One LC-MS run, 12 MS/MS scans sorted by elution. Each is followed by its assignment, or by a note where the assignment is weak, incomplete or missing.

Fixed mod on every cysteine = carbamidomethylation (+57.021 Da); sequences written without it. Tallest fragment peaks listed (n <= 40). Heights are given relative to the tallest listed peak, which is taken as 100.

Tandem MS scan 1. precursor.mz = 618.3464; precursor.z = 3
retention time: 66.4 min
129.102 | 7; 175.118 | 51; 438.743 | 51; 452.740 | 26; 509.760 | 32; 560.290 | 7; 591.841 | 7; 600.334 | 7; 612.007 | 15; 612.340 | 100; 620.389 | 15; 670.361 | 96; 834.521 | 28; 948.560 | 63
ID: RQAVTNPHNTLFAVKR via the M+1 peak
Conf.: 90%
Also possible: none found
Monoisotopic mass: 1851.0227 Da
Bond coverage: 6 of 15
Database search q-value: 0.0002
Source protein: Chaperone protein DnaK (dnaK, Q88DU2)
Fragment annotation:
- 175.118: y1
- 620.389: y5
- 834.521: y7
- 948.560: y8
- 591.841: y10 2+
- 670.361: b6
- 452.740: b8 2+
- 509.760: b9 2+
- 560.290: b10 2+
- 612.007: precursor-H2O 3+
- 612.340: precursor-NH3 3+

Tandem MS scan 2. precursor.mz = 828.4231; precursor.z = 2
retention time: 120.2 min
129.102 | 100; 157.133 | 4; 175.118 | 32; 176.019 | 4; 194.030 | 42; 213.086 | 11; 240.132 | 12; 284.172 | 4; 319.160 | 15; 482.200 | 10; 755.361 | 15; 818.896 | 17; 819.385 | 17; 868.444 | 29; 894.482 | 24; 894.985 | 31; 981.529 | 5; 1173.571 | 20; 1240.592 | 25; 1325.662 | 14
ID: ETVTDQLLEDQVHK via the M+1 peak
Conf.: 90%
Also possible: none found
Monoisotopic mass: 1653.8210 Da
Bond coverage: 5 of 13
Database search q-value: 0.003
Source protein: NADH-quinone oxidoreductase subunit B (nuoB, Q88FH6)
Fragment annotation:
- 284.172: y2
- 755.361: y6
- 868.444: y7
- 981.529: y8
- 1325.662: y11
- 129.102: y1-H2O
- 213.086: b2-H2O

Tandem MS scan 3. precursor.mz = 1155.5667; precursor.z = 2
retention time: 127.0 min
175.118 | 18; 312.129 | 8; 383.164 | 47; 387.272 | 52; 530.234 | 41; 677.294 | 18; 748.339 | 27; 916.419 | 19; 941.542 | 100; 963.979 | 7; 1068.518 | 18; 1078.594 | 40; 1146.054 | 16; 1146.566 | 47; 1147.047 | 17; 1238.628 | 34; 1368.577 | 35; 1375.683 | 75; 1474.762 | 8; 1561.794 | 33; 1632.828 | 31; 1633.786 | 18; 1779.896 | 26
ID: SSHAFFASVHCHPQTLDVLR via the M+1 peak
Conf.: 99%
Also possible: none found
Monoisotopic mass: 2308.1171 Da
Bond coverage: 12 of 19
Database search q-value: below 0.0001
Source protein: Glycine dehydrogenase (decarboxylating) 1 (gcvP1, Q88P65)
Fragment annotation:
- 175.118: y1
- 387.272: y3
- 941.542: y8
- 1078.594: y9
- 1238.628: y10
- 1375.683: y11
- 1474.762: y12
- 1561.794: y13
- 1632.828: y14
- 1779.896: y15
- 963.979: y16 2+
- 312.129: b3
- 383.164: b4
- 530.234: b5
- 677.294: b6
- 748.339: b7
- 1368.577: b12
- 916.419: b9-H2O
- 1146.054: precursor-H2O 2+
- 1146.566: precursor-NH3 2+

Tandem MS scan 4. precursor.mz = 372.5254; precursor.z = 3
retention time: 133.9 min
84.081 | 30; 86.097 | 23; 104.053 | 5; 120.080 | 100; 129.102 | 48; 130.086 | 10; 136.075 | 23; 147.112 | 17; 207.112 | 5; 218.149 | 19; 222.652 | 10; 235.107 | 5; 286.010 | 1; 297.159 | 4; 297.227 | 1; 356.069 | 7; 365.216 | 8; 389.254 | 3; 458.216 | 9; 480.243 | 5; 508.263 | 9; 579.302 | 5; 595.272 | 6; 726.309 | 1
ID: FKLMDDFAK via the M+1 peak
Conf.: 99%
Also possible: none found
Monoisotopic mass: 1113.5529 Da
Bond coverage: 6 of 8
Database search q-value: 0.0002
Source protein: Catabolite repression control protein (PP_5292, Q88C91)
Fragment annotation:
- 147.112: y1
- 218.149: y2
- 365.216: y3
- 480.243: y4
- 595.272: y5
- 726.309: y6
- 389.254: b3
- 129.102: y1-H2O
- 130.086: y1-NH3
- 84.081: K-NH3 immonium
- 86.097: L/I immonium
- 104.053: M immonium
- 120.080: F immonium

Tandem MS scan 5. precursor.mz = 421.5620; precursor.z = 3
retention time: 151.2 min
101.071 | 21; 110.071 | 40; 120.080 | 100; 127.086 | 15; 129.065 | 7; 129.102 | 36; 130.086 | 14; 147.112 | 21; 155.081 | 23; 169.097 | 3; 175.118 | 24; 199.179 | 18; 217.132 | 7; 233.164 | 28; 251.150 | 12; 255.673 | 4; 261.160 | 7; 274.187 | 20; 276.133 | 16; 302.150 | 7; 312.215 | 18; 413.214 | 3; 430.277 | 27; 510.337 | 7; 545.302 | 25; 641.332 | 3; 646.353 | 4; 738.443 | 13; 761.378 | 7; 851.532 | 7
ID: GAFLIDTN(+0.98)GVVR
Conf.: 99%
Also possible: none found
Monoisotopic mass: 1261.6667 Da
Bond coverage: 8 of 11
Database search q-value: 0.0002
Source protein: Thioredoxin peroxidase (tsaA, Q88NW9)
Fragment annotation:
- 175.118: y1
- 274.187: y2
- 430.277: y4
- 545.302: y5
- 646.353: y6
- 761.378: y7
- 129.065: b2
- 276.133: b3
- 101.071: a2
- 233.164: FL-CO internal
- 261.160: FL internal
- 120.080: F immonium

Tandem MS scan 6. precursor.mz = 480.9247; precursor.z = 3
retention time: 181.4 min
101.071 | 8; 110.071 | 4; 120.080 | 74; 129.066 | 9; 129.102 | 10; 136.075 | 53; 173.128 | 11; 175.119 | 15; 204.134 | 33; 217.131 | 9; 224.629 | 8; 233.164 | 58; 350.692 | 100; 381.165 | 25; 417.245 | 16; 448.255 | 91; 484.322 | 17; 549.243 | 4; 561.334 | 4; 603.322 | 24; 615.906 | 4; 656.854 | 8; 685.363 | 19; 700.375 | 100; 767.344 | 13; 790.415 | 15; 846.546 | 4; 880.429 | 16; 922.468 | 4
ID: AGYGRN(+0.98)FLLPFGK
Conf.: 95%
Also possible: none found
Monoisotopic mass: 1439.7561 Da
Bond coverage: 6 of 12
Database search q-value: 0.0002
Source protein: Large ribosomal subunit protein bL9 (rplI, Q88DF1)
Fragment annotation:
- 204.134: y2
- 448.255: y4
- 224.629: y4 2+
- 561.334: y5
- 656.854: y11 2+
- 685.363: y12 2+
- 129.066: b2
- 767.344: b7
- 880.429: b8
- 129.102: y1-H2O
- 101.071: a2
- 120.080: F immonium
- 136.075: Y immonium

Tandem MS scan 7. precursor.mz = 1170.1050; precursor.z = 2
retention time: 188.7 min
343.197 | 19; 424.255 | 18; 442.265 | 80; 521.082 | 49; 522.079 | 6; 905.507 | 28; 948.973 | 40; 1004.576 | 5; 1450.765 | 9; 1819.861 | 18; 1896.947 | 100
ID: DVKVPGYEQGNFVGPTLFSGVK via the M+1 peak
Conf.: 60%
Also possible: none found
Fragment annotation:
- 905.507: y9
- 1004.576: y10
- 1450.765: y14
- 1896.947: y18
- 948.973: y18 2+
- 343.197: b3
- 442.265: b4
- 424.255: b4-H2O

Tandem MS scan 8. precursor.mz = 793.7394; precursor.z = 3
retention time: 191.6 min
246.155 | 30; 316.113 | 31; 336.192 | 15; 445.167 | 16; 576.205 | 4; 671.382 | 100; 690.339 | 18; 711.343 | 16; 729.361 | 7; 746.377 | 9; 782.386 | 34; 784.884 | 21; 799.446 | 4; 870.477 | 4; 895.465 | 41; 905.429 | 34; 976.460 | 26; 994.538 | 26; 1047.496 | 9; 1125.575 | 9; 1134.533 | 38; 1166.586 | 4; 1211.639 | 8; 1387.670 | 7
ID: QLYGGQVLGQSLSAASQTVEDAR via the M+1 peak
Conf.: 90%
Also possible: none found
Monoisotopic mass: 2377.1874 Da
Bond coverage: 8 of 22
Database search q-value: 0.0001
Source protein: Acyl-CoA thioesterase 2 (tesB, Q88DR1)
Fragment annotation:
- 246.155: y2
- 690.339: y6
- 905.429: y8
- 976.460: y9
- 1047.496: y10
- 1134.533: y11
- 1125.575: y22 2+
- 746.377: b7
- 729.361: b7-NH3
- 316.113: EDA internal

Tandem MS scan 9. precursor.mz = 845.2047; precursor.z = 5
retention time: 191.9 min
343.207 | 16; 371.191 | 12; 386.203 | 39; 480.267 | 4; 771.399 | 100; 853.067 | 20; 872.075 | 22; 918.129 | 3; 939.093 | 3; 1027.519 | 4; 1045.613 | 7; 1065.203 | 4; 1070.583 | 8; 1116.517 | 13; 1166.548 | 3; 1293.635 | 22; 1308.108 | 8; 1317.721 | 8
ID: IEQFFTHIGYGIAEGPEVEDDYHNFEALNIPGHHPAR via the M+2 peak
Conf.: 55%
Also possible: none found
Fragment annotation:
- 343.207: y3
- 480.267: y4
- 771.399: y7
- 386.203: y7 2+
- 1116.517: y19 2+
- 853.067: y22 3+
- 872.075: y23 3+
- 371.191: b3
- 1293.635: b11

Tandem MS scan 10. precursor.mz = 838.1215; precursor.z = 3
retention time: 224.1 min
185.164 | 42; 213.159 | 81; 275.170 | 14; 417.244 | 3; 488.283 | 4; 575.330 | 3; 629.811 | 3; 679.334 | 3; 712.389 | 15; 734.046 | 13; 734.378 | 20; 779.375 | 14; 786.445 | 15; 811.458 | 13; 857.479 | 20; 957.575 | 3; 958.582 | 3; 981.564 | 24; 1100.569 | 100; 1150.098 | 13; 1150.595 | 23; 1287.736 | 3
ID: VLVPEIRDCYTALGIVHTLWR via the M+1 peak
Conf.: 90%
Also possible: none found
Monoisotopic mass: 2510.3468 Da
Bond coverage: 6 of 20
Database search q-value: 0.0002
Source protein: GTP pyrophosphokinase (relA, Q88MB8)
Fragment annotation:
- 575.330: y4
- 712.389: y5
- 811.458: y6
- 981.564: y8
- 1100.569: y18 2+
- 734.046: y18 3+
- 1150.098: y19 2+
- 213.159: b2
- 185.164: a2
- 734.378: y18 3+ iso1
- 1150.595: y19 2+ iso1

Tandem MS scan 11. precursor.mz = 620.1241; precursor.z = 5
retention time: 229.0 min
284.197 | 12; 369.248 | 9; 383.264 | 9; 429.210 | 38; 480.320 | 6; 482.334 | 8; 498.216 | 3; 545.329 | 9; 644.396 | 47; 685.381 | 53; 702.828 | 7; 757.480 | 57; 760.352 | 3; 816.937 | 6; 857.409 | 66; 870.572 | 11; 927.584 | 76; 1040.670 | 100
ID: LGIPVIGVVDTNSSPEGVDYIIPGNDDAIR via the M+1 peak
Conf.: 60%
Also possible: none found
Fragment annotation:
- 760.352: y7
- 857.409: y8
- 429.210: y8 2+
- 284.197: b3
- 480.320: b5
- 369.248: VIGV internal

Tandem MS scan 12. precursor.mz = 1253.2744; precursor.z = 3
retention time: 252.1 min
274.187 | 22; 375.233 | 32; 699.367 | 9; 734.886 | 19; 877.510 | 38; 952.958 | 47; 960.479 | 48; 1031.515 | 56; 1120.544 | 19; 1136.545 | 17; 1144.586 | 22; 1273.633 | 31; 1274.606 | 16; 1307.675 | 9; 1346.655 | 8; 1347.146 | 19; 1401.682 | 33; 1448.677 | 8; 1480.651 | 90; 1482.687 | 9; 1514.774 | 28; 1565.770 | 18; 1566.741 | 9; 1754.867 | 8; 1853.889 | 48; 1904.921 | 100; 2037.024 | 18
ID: LGLTSAIDAGGGYQNFPDDYSVIQELADNDQLTVR via the M+2 peak
Conf.: 80%
Also possible: LGLTSAIDAGGGYQN(+0.98)FPDDYSVIQELADNDQLTVR via the M+1 peak 5%
The extra dalton could be deamidation or an isotope peak.
Source protein: Amidohydrolase 3 domain-containing protein (PP_5252, Q88CC9)
Fragment annotation, assuming the first:
- 274.187: y2
- 375.233: y3
- 960.479: y8
- 1031.515: y9
- 1144.586: y10
- 1273.633: y11
- 1401.682: y12
- 1514.774: y13
- 1565.770: b16
- 1448.677: y26-H2O 2+

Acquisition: The sample is from Pseudomonas putida KT2440. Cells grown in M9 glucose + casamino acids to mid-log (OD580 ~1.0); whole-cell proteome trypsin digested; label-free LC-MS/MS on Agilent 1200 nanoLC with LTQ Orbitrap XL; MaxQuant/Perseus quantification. Digestion: trypsin. Measurements were performed with LTQ Orbitrap XL as the instrument.